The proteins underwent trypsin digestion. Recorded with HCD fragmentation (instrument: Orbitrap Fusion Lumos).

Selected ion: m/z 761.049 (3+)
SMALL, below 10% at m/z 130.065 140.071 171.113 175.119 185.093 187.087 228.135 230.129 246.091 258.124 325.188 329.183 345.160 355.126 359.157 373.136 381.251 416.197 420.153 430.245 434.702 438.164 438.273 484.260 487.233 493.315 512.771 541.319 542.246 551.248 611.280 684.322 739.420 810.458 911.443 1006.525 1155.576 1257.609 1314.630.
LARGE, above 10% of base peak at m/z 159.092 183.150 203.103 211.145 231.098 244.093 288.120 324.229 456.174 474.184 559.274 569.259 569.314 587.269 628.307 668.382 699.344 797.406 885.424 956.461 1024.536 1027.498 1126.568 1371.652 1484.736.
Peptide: TEGADIPIIGGMVAAWAD[-18.0106]TPSAR (likely, 65%); else TEGADIPIIGGMVAAWADT[-18.0106]PSAR (long shot, 20%)
The site of the modification is ambiguous.
Neutral mass: 2280.125 Da
Annotated peaks, assuming the first: y7 699.34 | y8 885.42 | y10 1027.50 | y9 956.46 | y6 628.31 | imm W 159.09 | IP-CO internal 183.15 | IP internal 211.15 | a2 203.10 | b2 231.10 | y14 1371.65 | b5 474.18 | y11 1126.57 | b11 1024.54 | b6 587.27 | b5-H2O 456.17 | b6-H2O 569.26 | b3 288.12 | y15 1484.74 | b8 797.41 | PIIGGM internal 569.31 | IPI internal 324.23 | GAD internal 244.09 | a6 559.27 | y13 1314.63 | PIIGG internal 438.27 | b12 1155.58 | y1 175.12 | b7 684.32 | y8-NH3²⁺ 434.70 | AW internal 258.12 | y6-NH3 611.28 | EGAD internal 373.14 | IGG internal 228.14 | GGMV internal 345.16 | y4 430.25 | b11-H2O 1006.53 | AW-CO internal 230.13 | y12 1257.61 | b4 359.16 | IG internal 171.11 | PS internal 185.09 | PIIG internal 381.25 | GGM internal 246.09